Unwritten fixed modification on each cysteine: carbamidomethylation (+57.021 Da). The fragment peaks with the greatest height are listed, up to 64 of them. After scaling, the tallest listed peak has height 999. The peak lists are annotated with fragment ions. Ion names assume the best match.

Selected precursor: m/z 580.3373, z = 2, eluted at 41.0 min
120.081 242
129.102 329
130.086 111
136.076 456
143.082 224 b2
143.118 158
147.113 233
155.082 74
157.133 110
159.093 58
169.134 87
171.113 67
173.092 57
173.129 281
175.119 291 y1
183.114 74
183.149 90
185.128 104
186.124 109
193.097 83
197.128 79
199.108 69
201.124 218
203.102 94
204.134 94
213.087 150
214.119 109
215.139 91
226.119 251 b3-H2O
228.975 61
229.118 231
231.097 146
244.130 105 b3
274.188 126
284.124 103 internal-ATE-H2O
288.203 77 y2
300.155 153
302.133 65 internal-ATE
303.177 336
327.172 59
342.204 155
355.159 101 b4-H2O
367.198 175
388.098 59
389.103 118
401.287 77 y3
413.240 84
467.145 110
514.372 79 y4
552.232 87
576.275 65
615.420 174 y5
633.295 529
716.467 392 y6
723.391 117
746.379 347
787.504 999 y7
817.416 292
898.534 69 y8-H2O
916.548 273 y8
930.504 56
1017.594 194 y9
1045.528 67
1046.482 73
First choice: AATEATTLILR
Assignment confidence: 99%
PTMs: none
Mass error: -0.7 ppm
Explained intensity: 33%

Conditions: Protein cleavage by trypsin. Instrument: Orbitrap Exploris 480, HCD.